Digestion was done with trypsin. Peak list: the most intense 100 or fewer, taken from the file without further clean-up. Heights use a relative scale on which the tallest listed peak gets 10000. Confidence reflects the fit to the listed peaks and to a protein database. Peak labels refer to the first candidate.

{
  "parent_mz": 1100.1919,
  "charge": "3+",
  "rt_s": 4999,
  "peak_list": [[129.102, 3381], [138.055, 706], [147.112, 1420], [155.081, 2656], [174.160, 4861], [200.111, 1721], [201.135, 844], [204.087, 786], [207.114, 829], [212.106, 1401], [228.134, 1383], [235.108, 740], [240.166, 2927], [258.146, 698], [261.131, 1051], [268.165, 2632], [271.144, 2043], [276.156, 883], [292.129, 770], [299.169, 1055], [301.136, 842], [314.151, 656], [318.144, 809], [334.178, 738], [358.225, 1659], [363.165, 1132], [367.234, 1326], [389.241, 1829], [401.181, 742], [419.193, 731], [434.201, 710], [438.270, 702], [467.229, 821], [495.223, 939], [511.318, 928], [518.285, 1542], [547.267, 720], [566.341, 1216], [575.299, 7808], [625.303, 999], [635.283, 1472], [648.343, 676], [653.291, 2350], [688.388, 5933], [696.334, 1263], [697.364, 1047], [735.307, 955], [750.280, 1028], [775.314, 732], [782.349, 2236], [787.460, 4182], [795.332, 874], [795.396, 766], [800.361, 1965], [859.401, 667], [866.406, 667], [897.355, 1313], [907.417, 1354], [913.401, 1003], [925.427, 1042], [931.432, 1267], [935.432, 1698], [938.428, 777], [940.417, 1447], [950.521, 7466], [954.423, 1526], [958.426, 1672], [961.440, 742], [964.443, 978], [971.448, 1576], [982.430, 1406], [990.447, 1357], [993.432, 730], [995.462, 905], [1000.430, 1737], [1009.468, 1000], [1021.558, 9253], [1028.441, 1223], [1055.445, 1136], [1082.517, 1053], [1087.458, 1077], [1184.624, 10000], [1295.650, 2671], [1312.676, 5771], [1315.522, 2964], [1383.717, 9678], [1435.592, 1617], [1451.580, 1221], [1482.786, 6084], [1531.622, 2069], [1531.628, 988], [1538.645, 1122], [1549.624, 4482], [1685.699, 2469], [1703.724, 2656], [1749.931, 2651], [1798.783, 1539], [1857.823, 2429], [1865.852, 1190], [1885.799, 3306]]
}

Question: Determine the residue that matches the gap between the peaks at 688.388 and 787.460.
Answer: Delta = 99.072; match: valine (V) (residue mass 99.068).

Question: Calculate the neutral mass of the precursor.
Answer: By the relation M = (m/z − 1.00728) × 3, M is 3297.554 Da.

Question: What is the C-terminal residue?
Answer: The residue is lysine (K).

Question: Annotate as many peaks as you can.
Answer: 147.112 = y(1) +K, 276.156 = y(2) +E, 389.241 = y(3) +L, 518.285 = y(4) +E, 575.299 = y(5) +G, 688.388 = y(6) +I, 787.460 = y(7) +V, 950.521 = y(8) +Y, 1021.558 = y(9) +A, 1184.624 = y(10) +Y, 1312.676 = y(11) +Q, 1383.717 = y(12) +A, 1482.786 = y(13) +V, 1749.931 = y(16) +PGI, 235.108 = b(2) +FS, 495.223 = b(4) +PY, 653.291 = b(6) +GT, 800.361 = b(7) +F, 958.426 = b(9) +GT, 1435.592 = b(14), 1549.624 = b(15) +N, 1703.724 = b(17) +PG, 129.102 = y(1)-H2O, 258.146 = y(2)-H2O, 1295.650 = y(11)-NH3, 648.343 = y(11)-NH3++, 314.151 = b(3)-H2O, 635.283 = b(6)-H2O, 782.349 = b(7)-H2O, 940.417 = b(9)-H2O, 1087.458 = b(10)-H2O, 1531.622 = b(15)-H2O, 1685.699 = b(17)-H2O, 1798.783 = b(18)-H2O, 207.114 = a(2), 467.229 = a(4), 625.303 = a(6), 155.081 = int(PG), 268.165 = int(PGI), 292.129 = int(QY), 299.169 = int(VAQ), 318.144 = int(PYG), 334.178 = int(AYV), 363.165 = int(AQY), 367.234 = int(PGIV), 419.193 = int(PYGT), 434.201 = int(AQYA), 438.270 = int(PGIVA)

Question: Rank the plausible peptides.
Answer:
- FSPYGTFGTM(ox)SGGENPGIVAQYAYVIGELEK - 0.99

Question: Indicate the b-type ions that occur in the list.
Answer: b2, b4, b6, b7, b9, b14, b15 and b17.

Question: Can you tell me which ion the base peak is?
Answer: m/z 1184.624, ion y(10), the last 10 residues (YAYVIGELEK), charge 1+.